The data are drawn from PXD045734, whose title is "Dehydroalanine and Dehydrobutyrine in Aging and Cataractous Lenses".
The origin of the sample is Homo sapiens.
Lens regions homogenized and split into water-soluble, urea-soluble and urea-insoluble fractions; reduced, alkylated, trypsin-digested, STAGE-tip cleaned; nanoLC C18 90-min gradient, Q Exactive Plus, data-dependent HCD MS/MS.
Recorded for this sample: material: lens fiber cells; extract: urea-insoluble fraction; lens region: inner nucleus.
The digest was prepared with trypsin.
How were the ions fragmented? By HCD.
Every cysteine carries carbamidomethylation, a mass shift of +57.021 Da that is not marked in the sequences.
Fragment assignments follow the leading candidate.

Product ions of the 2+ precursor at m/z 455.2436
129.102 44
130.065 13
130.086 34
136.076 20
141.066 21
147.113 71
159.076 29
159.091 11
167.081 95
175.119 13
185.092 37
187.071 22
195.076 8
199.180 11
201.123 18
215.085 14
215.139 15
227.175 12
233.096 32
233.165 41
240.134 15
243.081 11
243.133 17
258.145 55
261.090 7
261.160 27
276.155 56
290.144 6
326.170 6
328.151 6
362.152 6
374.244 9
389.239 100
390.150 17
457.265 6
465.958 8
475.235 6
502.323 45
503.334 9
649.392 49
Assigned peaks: 147.113 = y1; 276.155 = y2; 389.239 = y3; 502.323 = y4; 649.392 = y5; 261.090 = b2; 129.102 = y1-H2O; 130.086 = y1-NH3; 258.145 = y2-H2O; 243.081 = b2-H2O; 390.150 = b3-H2O; 233.096 = a2; 199.180 = int(IL-CO); 215.139 = int(LE-CO); 227.175 = int(IL); 233.165 = int(FI-CO); 243.133 = int(LE); 261.160 = int(FI); 374.244 = int(FIL)
Leading candidate: EMFILEK
Est. probability: 99%
Mods: none | Precursor mass error: +5.4 ppm | Share of listed intensity explained: 64% | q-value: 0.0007 | From protein: Beta-crystallin B1 (CRYBB1, P53674) | Protein's organism: Homo sapiens | Observed mass: 908.473 Da | Order not shown by the fragments: E1-M2